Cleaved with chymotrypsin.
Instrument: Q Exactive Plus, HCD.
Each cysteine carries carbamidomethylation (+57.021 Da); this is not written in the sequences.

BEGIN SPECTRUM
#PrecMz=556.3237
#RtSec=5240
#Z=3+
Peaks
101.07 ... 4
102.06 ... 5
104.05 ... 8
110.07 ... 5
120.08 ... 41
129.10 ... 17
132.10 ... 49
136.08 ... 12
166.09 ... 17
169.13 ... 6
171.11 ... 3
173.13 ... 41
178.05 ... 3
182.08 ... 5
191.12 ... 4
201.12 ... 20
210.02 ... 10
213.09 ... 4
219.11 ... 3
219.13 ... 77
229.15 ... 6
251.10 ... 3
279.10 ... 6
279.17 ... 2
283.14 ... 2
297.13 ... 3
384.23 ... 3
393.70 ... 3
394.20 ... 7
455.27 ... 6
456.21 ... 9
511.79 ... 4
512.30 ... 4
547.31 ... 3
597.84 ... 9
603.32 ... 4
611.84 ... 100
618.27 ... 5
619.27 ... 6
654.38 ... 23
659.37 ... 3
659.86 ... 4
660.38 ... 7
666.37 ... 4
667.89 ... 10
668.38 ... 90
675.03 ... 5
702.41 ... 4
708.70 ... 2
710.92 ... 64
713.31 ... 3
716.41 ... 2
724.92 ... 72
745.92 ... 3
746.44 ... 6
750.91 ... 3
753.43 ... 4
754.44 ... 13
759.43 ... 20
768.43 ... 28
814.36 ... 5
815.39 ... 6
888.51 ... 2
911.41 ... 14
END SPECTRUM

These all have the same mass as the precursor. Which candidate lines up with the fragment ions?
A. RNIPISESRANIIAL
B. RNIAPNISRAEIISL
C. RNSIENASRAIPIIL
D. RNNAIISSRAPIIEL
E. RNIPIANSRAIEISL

B

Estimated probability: 99%
Interpreted peaks:
m/z 611.84: b11++
m/z 668.38: b12++
m/z 219.13: y2
m/z 724.92: b13++
m/z 132.10: y1
m/z 768.43: b14++
m/z 201.12: y2-H2O
m/z 759.43: b14-H2O++
m/z 597.84: y11-H2O++
m/z 455.27: b4
m/z 102.06: E immonium
m/z 659.86: b12-NH3++
m/z 666.37: b6
m/z 603.32: b11-NH3++
m/z 511.79: b9++
m/z 512.30: b9++ iso1
m/z 547.31: b10++
m/z 659.37: b12-H2O++
m/z 384.23: b3
m/z 888.51: y8
m/z 716.41: b13-NH3++